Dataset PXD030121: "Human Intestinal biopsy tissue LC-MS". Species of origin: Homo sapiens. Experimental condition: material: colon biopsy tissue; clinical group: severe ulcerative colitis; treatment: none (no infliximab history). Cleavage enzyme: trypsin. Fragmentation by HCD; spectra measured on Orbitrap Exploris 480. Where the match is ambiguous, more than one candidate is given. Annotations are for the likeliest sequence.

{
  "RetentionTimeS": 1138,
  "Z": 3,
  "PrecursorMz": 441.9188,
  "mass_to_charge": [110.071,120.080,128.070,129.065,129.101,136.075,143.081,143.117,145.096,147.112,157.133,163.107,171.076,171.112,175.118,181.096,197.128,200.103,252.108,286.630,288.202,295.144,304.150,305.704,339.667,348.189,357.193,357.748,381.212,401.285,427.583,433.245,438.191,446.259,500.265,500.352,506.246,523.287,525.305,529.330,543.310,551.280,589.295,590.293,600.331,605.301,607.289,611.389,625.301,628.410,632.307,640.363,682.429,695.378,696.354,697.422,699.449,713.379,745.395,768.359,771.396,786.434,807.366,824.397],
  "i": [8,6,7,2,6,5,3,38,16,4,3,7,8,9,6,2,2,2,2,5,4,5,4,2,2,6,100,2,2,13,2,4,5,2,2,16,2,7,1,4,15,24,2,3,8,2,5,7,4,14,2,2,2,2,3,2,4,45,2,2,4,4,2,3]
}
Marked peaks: 110.071 [imm(H)]; 175.118 [y1+]; 252.108 [b2+]; 288.202 [y2+]; 304.150 [b5-H2O++]; 339.667 [b6-H2O++]; 401.285 [y3+]; 500.352 [y4+]; 506.246 [b4-H2O+]; 607.289 [b5-H2O+]; 611.389 [y5-NH3+]; 625.301 [b5+]; 628.410 [y5+]; 699.449 [y6+]; 807.366 [b7-NH3+]; 824.397 [b7+]
Best hit: HNK(+43.01)TTAQVLIR 0.85; or none of these 0.15
PTMs: carbamylation on K3; Precursor error: -5.5 ppm; Backbone bonds with an ion: 7 of 10; Protein: Aldo-keto reductase family 1 member B1 (AKR1B1, P15121); Position in protein: 241-251; Organism: Homo sapiens; Order not shown by the fragments: H1-N2, K3-T5